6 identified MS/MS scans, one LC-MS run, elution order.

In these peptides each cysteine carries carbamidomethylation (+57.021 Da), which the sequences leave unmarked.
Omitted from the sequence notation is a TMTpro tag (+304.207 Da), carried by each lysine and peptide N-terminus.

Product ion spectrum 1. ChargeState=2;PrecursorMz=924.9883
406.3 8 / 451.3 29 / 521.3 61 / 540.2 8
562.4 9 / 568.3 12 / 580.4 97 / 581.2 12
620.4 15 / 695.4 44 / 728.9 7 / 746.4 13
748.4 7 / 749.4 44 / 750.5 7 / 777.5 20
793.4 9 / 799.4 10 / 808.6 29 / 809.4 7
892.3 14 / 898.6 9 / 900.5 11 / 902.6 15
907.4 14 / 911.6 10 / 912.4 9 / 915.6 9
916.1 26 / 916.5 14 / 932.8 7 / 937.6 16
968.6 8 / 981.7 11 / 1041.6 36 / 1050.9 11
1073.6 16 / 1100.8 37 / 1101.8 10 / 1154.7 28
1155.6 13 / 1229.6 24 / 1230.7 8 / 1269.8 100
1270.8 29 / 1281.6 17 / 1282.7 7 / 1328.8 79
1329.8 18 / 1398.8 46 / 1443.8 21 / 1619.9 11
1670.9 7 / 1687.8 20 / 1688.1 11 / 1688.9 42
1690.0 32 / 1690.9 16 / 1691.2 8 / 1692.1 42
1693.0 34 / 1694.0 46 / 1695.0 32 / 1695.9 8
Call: TDVEYEIDEK, probability 0.99
PTMs: only the fixed ones
Matched intensity: 60%
Cleavages seen: 9 of 9
Protein match: Alkaline phosphatase (ALPL, A0A1D5R5B1)
Protein positions: 232-241
Ions assigned:
406.3 8 "b1" / 451.3 29 "y1" / 521.3 61 "b2" / 540.2 8 "?"
562.4 9 "y2-H2O" / 568.3 12 "?" / 580.4 97 "y2" / 581.2 12 "y2 isotope"
620.4 15 "b3" / 695.4 44 "y3" / 728.9 7 "?" / 746.4 13 "?"
748.4 7 "?" / 749.4 44 "b4" / 750.5 7 "b4 isotope" / 777.5 20 "?"
793.4 9 "?" / 799.4 10 "?" / 808.6 29 "y4" / 809.4 7 "y4 isotope"
892.3 14 "?" / 898.6 9 "?" / 900.5 11 "?" / 902.6 15 "?"
907.4 14 "?" / 911.6 10 "?" / 912.4 9 "?" / 915.6 9 "?"
916.1 26 "p-H2O++" / 916.5 14 "?" / 932.8 7 "?" / 937.6 16 "y5"
968.6 8 "?" / 981.7 11 "?" / 1041.6 36 "b6" / 1050.9 11 "?"
1073.6 16 "?" / 1100.8 37 "y6" / 1101.8 10 "y6 isotope" / 1154.7 28 "b7"
1155.6 13 "b7 isotope" / 1229.6 24 "y7" / 1230.7 8 "y7 isotope" / 1269.8 100 "b8"
1270.8 29 "b8 isotope" / 1281.6 17 "?" / 1282.7 7 "?" / 1328.8 79 "y8"
1329.8 18 "y8 isotope" / 1398.8 46 "b9" / 1443.8 21 "y9" / 1619.9 11 "?"
1670.9 7 "?" / 1687.8 20 "?" / 1688.1 11 "?" / 1688.9 42 "?"
1690.0 32 "?" / 1690.9 16 "?" / 1691.2 8 "?" / 1692.1 42 "?"
1693.0 34 "?" / 1694.0 46 "?" / 1695.0 32 "?" / 1695.9 8 "?"

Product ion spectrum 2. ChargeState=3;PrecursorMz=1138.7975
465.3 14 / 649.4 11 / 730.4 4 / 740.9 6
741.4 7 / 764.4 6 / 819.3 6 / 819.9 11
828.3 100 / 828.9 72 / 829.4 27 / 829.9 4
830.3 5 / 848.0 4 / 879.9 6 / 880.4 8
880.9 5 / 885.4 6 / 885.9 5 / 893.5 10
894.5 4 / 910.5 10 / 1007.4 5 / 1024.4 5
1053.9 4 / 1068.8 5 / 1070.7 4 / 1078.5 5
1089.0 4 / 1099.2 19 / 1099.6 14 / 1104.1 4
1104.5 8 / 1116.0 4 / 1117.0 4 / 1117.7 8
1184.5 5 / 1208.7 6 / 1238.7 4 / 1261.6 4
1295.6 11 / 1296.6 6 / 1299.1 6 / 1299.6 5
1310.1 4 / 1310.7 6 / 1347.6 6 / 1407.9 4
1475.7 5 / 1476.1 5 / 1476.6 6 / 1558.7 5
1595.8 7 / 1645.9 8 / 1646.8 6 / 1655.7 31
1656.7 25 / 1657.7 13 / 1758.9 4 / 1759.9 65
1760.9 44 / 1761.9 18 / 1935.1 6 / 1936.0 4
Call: CPPAYGQCM(+15.99)M(+15.99)LNPPNYCEMDGQCER, probability 0.99
PTMs: oxidation on M9 and oxidation on M10
Matched intensity: 53%
Cleavages seen: 13 of 24
Protein match: WAP four-disulfide core domain protein 5 (SLPI, A0A5F7ZQ54)
Protein positions: 89-113
Ions assigned:
465.3 14 "b1" / 649.4 11 "y5" / 730.4 4 "b4" / 740.9 6 "?"
741.4 7 "?" / 764.4 6 "y6" / 819.3 6 "?" / 819.9 11 "?"
828.3 100 "y13++" / 828.9 72 "?" / 829.4 27 "?" / 829.9 4 "?"
830.3 5 "?" / 848.0 4 "?" / 879.9 6 "?" / 880.4 8 "b12++"
880.9 5 "?" / 885.4 6 "y14++" / 885.9 5 "?" / 893.5 10 "b5"
894.5 4 "b5 isotope" / 910.5 10 "?" / 1007.4 5 "y8-NH3" / 1024.4 5 "y8"
1053.9 4 "?" / 1068.8 5 "?" / 1070.7 4 "?" / 1078.5 5 "b7"
1089.0 4 "y17++" / 1099.2 19 "?" / 1099.6 14 "?" / 1104.1 4 "?"
1104.5 8 "?" / 1116.0 4 "b16++" / 1117.0 4 "?" / 1117.7 8 "?"
1184.5 5 "y9" / 1208.7 6 "?" / 1238.7 4 "b8" / 1261.6 4 "y20++"
1295.6 11 "?" / 1296.6 6 "?" / 1299.1 6 "?" / 1299.6 5 "?"
1310.1 4 "?" / 1310.7 6 "?" / 1347.6 6 "y10" / 1407.9 4 "?"
1475.7 5 "y24++" / 1476.1 5 "?" / 1476.6 6 "?" / 1558.7 5 "y12"
1595.8 7 "?" / 1645.9 8 "b11" / 1646.8 6 "b11 isotope" / 1655.7 31 "y13"
1656.7 25 "y13 isotope" / 1657.7 13 "?" / 1758.9 4 "?" / 1759.9 65 "b12"
1760.9 44 "b12 isotope" / 1761.9 18 "?" / 1935.1 6 "?" / 1936.0 4 "?"

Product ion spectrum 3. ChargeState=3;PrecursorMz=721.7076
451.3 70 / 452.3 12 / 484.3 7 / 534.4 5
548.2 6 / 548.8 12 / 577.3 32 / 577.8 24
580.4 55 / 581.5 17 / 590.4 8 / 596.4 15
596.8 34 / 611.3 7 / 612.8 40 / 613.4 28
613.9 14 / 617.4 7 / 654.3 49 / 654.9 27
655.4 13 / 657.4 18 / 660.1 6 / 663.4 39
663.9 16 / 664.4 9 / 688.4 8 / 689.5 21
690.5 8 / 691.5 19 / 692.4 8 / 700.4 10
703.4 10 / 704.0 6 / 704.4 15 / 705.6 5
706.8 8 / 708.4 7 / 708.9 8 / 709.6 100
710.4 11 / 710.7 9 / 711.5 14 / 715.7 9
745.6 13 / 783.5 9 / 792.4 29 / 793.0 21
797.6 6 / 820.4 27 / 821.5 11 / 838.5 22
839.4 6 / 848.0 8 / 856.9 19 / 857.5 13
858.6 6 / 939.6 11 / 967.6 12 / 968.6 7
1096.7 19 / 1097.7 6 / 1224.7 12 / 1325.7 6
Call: GDIVMFEGATEEEK, probability 0.99
PTMs: only the fixed ones
Matched intensity: 64%
Cleavages seen: 11 of 13
Ions assigned:
451.3 70 "y1" / 452.3 12 "y1 isotope" / 484.3 7 "?" / 534.4 5 "y7++"
548.2 6 "?" / 548.8 12 "b7++" / 577.3 32 "b8++" / 577.8 24 "?"
580.4 55 "y2" / 581.5 17 "y2 isotope" / 590.4 8 "b3" / 596.4 15 "?"
596.8 34 "?" / 611.3 7 "?" / 612.8 40 "b9++" / 613.4 28 "?"
613.9 14 "?" / 617.4 7 "?" / 654.3 49 "b10-H2O++" / 654.9 27 "?"
655.4 13 "?" / 657.4 18 "?" / 660.1 6 "?" / 663.4 39 "b10++"
663.9 16 "?" / 664.4 9 "?" / 688.4 8 "?" / 689.5 21 "b4"
690.5 8 "b4 isotope" / 691.5 19 "y3-H2O" / 692.4 8 "?" / 700.4 10 "?"
703.4 10 "?" / 704.0 6 "?" / 704.4 15 "?" / 705.6 5 "?"
706.8 8 "?" / 708.4 7 "?" / 708.9 8 "?" / 709.6 100 "y3"
710.4 11 "y3 isotope" / 710.7 9 "?" / 711.5 14 "?" / 715.7 9 "?"
745.6 13 "?" / 783.5 9 "b12-H2O++" / 792.4 29 "b12++" / 793.0 21 "?"
797.6 6 "?" / 820.4 27 "b5" / 821.5 11 "b5 isotope" / 838.5 22 "y4"
839.4 6 "y4 isotope" / 848.0 8 "b13-H2O++" / 856.9 19 "b13++" / 857.5 13 "?"
858.6 6 "?" / 939.6 11 "y5" / 967.6 12 "b6" / 968.6 7 "b6 isotope"
1096.7 19 "b7" / 1097.7 6 "b7 isotope" / 1224.7 12 "b9" / 1325.7 6 "b10"

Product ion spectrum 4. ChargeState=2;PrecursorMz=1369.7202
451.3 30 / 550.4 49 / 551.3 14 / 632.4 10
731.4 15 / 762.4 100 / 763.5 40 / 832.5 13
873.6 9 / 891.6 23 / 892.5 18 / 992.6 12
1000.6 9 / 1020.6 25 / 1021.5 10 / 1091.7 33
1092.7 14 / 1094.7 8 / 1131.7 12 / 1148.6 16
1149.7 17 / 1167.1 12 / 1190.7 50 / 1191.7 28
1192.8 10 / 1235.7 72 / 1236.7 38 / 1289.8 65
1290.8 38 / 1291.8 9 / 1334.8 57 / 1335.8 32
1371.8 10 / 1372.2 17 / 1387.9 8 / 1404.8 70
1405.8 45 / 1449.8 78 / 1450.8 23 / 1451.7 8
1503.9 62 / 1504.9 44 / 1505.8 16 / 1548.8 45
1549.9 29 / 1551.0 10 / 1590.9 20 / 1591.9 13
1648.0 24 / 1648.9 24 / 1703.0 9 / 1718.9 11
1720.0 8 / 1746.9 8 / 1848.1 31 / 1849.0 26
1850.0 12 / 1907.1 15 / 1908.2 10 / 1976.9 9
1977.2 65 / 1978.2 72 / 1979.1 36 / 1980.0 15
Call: TPEVTCVVVDVSQEEPDVK, probability 0.99
PTMs: only the fixed ones
Matched intensity: 79%
Cleavages seen: 15 of 18
Ions assigned:
451.3 30 "y1" / 550.4 49 "y2" / 551.3 14 "y2 isotope" / 632.4 10 "b3"
731.4 15 "b4" / 762.4 100 "y4" / 763.5 40 "y4 isotope" / 832.5 13 "b5"
873.6 9 "y5-H2O" / 891.6 23 "y5" / 892.5 18 "?" / 992.6 12 "b6"
1000.6 9 "?" / 1020.6 25 "y6" / 1021.5 10 "y6 isotope" / 1091.7 33 "b7"
1092.7 14 "b7 isotope" / 1094.7 8 "?" / 1131.7 12 "y7-NH3" / 1148.6 16 "y7"
1149.7 17 "?" / 1167.1 12 "?" / 1190.7 50 "b8" / 1191.7 28 "b8 isotope"
1192.8 10 "?" / 1235.7 72 "y8" / 1236.7 38 "y8 isotope" / 1289.8 65 "b9"
1290.8 38 "b9 isotope" / 1291.8 9 "?" / 1334.8 57 "y9" / 1335.8 32 "y9 isotope"
1371.8 10 "?" / 1372.2 17 "?" / 1387.9 8 "?" / 1404.8 70 "b10"
1405.8 45 "b10 isotope" / 1449.8 78 "y10" / 1450.8 23 "y10 isotope" / 1451.7 8 "?"
1503.9 62 "b11" / 1504.9 44 "b11 isotope" / 1505.8 16 "?" / 1548.8 45 "y11"
1549.9 29 "y11 isotope" / 1551.0 10 "?" / 1590.9 20 "b12" / 1591.9 13 "b12 isotope"
1648.0 24 "y12" / 1648.9 24 "y12 isotope" / 1703.0 9 "?" / 1718.9 11 "b13"
1720.0 8 "b13 isotope" / 1746.9 8 "y13" / 1848.1 31 "b14" / 1849.0 26 "b14 isotope"
1850.0 12 "?" / 1907.1 15 "y14" / 1908.2 10 "y14 isotope" / 1976.9 9 "?"
1977.2 65 "?" / 1978.2 72 "?" / 1979.1 36 "?" / 1980.0 15 "?"

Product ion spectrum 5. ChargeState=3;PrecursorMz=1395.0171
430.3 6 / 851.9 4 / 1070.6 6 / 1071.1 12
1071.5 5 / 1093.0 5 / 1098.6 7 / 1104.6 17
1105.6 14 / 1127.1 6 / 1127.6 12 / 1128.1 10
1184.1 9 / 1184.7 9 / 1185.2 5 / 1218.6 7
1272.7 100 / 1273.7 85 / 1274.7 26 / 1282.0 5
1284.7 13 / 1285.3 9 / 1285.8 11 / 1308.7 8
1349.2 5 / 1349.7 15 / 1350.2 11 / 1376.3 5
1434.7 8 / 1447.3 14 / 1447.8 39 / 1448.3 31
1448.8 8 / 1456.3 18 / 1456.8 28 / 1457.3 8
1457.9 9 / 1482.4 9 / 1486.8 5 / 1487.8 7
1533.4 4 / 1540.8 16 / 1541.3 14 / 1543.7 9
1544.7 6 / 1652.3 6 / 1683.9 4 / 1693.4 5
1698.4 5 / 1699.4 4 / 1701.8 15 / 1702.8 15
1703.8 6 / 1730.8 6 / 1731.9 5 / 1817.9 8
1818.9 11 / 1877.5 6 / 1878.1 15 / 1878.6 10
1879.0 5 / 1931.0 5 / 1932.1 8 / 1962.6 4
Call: LHDNENAWSGDSAPVELILSDETLPAPEFTAEPASR, probability 0.90
PTMs: only the fixed ones
Matched intensity: 49%
Cleavages seen: 10 of 35
Ions assigned:
430.3 6 "y4" / 851.9 4 "?" / 1070.6 6 "?" / 1071.1 12 "?"
1071.5 5 "?" / 1093.0 5 "?" / 1098.6 7 "b7" / 1104.6 17 "y10"
1105.6 14 "y10 isotope" / 1127.1 6 "b18++" / 1127.6 12 "?" / 1128.1 10 "?"
1184.1 9 "b19++ or y22-H2O++" / 1184.7 9 "?" / 1185.2 5 "?" / 1218.6 7 "?"
1272.7 100 "y12" / 1273.7 85 "y12 isotope" / 1274.7 26 "?" / 1282.0 5 "?"
1284.7 13 "b8 or b21++" / 1285.3 9 "?" / 1285.8 11 "?" / 1308.7 8 "?"
1349.2 5 "b22++" / 1349.7 15 "?" / 1350.2 11 "?" / 1376.3 5 "?"
1434.7 8 "?" / 1447.3 14 "b24-H2O++" / 1447.8 39 "?" / 1448.3 31 "?"
1448.8 8 "?" / 1456.3 18 "b24++" / 1456.8 28 "?" / 1457.3 8 "?"
1457.9 9 "?" / 1482.4 9 "?" / 1486.8 5 "y14" / 1487.8 7 "?"
1533.4 4 "?" / 1540.8 16 "?" / 1541.3 14 "?" / 1543.7 9 "b11"
1544.7 6 "b11 isotope" / 1652.3 6 "?" / 1683.9 4 "b13-H2O" / 1693.4 5 "?"
1698.4 5 "?" / 1699.4 4 "?" / 1701.8 15 "b13" / 1702.8 15 "b13 isotope"
1703.8 6 "?" / 1730.8 6 "y16" / 1731.9 5 "y16 isotope" / 1817.9 8 "y17"
1818.9 11 "y17 isotope" / 1877.5 6 "b32++" / 1878.1 15 "?" / 1878.6 10 "?"
1879.0 5 "?" / 1931.0 5 "y18" / 1932.1 8 "y18 isotope" / 1962.6 4 "?"

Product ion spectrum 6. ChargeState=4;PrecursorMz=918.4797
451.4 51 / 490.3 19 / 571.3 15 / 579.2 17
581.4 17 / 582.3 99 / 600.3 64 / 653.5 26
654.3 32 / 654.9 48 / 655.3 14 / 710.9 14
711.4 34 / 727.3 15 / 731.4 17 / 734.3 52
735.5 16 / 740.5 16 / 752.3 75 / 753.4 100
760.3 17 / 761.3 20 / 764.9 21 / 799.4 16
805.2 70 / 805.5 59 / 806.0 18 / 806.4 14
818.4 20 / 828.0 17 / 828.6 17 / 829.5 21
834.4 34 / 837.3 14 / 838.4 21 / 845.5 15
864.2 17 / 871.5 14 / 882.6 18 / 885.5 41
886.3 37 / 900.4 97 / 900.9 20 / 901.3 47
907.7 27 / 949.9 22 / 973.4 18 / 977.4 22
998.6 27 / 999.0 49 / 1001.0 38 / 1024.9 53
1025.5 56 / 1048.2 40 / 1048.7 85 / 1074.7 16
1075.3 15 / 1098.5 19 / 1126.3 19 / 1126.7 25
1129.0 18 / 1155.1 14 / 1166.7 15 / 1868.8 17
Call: DGFQLSLGNALFTDLVVDVQDTFMSAMK, probability 0.90
PTMs: only the fixed ones
Matched intensity: 25%
Cleavages seen: 11 of 27
Ions assigned:
451.4 51 "y1" / 490.3 19 "?" / 571.3 15 "?" / 579.2 17 "?"
581.4 17 "?" / 582.3 99 "y2" / 600.3 64 "?" / 653.5 26 "y3"
654.3 32 "?" / 654.9 48 "?" / 655.3 14 "?" / 710.9 14 "?"
711.4 34 "?" / 727.3 15 "?" / 731.4 17 "y10++" / 734.3 52 "b4-H2O"
735.5 16 "b4-H2O isotope" / 740.5 16 "y4" / 752.3 75 "b4" / 753.4 100 "?"
760.3 17 "?" / 761.3 20 "?" / 764.9 21 "?" / 799.4 16 "?"
805.2 70 "?" / 805.5 59 "?" / 806.0 18 "?" / 806.4 14 "?"
818.4 20 "?" / 828.0 17 "?" / 828.6 17 "?" / 829.5 21 "?"
834.4 34 "?" / 837.3 14 "?" / 838.4 21 "y12++" / 845.5 15 "?"
864.2 17 "?" / 871.5 14 "y5" / 882.6 18 "?" / 885.5 41 "?"
886.3 37 "?" / 900.4 97 "?" / 900.9 20 "?" / 901.3 47 "?"
907.7 27 "?" / 949.9 22 "?" / 973.4 18 "?" / 977.4 22 "?"
998.6 27 "?" / 999.0 49 "b16++" / 1001.0 38 "?" / 1024.9 53 "?"
1025.5 56 "?" / 1048.2 40 "b17++" / 1048.7 85 "?" / 1074.7 16 "?"
1075.3 15 "?" / 1098.5 19 "?" / 1126.3 19 "y17++" / 1126.7 25 "?"
1129.0 18 "?" / 1155.1 14 "b19++" / 1166.7 15 "?" / 1868.8 17 "?"

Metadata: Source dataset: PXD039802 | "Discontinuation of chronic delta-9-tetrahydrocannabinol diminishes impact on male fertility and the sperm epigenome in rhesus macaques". The biological source of the sample is Macaca mulatta. Experimental condition: run type: fraction series; material: seminal fluid; mixed conditions: pre-THC, moderate THC, heavy THC and post-discontinuation samples plus pooled reference. The protease used was trypsin. The mass spectrometer used for acquisition was Orbitrap Fusion. Fragment masses are of low resolution, good to about 0.5 m/z.